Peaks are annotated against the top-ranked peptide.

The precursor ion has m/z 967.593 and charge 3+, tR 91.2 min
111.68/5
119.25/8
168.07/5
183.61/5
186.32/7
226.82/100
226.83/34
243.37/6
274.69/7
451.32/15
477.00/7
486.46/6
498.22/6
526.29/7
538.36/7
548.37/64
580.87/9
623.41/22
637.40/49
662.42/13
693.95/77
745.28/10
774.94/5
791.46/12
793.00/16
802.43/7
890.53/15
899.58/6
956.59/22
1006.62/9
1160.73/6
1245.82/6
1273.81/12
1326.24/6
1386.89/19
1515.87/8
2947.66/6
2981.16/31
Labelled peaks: 451.32: y1, 548.37: y2, 274.69: y2^2+, 662.42: y3, 791.46: y4, 890.53: y5, 1160.73: b6, 580.87: b6^2+, 1273.81: b7, 637.40: b7^2+, 1386.89: b8, 693.95: b8^2+, 793.00: b10^2+, 956.59: b13^2+, 1245.82: a7, 526.29: int(PTVLD)
Interpretation: [TMTpro]-LK[TMTpro]D[Dehydrated]GVGLLPTVLDVVENPK[TMTpro]
Conf.: 85%
Competing matches: none close
Modifications: a TMTpro tag on the N-terminus, a TMTpro tag on K2, dehydration on D3 and a TMTpro tag on K19
Chemical formula: C115[13C]21H229N25[15N]6O36
Calculated monoisotopic mass: 2899.7568 Da
Explained intensity: 53%
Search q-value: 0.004
Precursor neutral mass: 2899.757 Da
Order taken from the database: L1-G6, P9-T10, V11-D13

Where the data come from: Proteins were digested with trypsin. MS/MS acquired on Orbitrap Fusion Lumos.